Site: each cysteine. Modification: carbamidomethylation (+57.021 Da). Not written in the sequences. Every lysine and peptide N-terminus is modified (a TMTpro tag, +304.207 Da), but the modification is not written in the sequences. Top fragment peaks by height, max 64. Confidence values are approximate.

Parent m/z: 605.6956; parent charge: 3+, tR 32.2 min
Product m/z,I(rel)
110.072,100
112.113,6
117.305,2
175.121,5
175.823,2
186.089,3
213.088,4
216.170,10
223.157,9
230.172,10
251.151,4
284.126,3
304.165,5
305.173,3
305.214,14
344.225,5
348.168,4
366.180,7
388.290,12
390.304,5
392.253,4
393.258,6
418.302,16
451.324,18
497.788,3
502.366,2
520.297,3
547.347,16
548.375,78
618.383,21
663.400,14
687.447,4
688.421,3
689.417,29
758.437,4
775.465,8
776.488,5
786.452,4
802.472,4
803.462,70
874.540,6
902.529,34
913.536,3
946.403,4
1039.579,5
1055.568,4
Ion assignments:
110.072 → immonium H
548.375 → y2
803.462 → b5
902.529 → b6
689.417 → b4
618.383 → b3
451.324 → y1
418.302 → b1
547.347 → b2
663.400 → y3
305.214 → intact tag
223.157 → int(HI-CO)
775.465 → a5
366.180 → int(HID)
874.540 → a6
776.488 → y4
1039.579 → b7
390.304 → a1
251.151 → int(HI)
213.088 → int(DP)
520.297 → b7++
913.536 → y5
186.089 → int(AN)
Candidates:
#1 IEAANVHIDPK, 0.99
Mods: only the fixed ones
Formula: C69[13C]14H137N17[15N]4O23
Precursor mass error: +5.6 ppm
Backbone bonds with an ion: 10 of 10
From protein: Cadherin-11 (Cdh11, P55288)
Protein positions: 347-357
Order taken from the database: none

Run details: In terms of species, the sample is from Mus musculus. Recorded for this sample: material: medial prefrontal cortex. Digestion of the proteins employed trypsin. The peptides were measured on Orbitrap Fusion Lumos.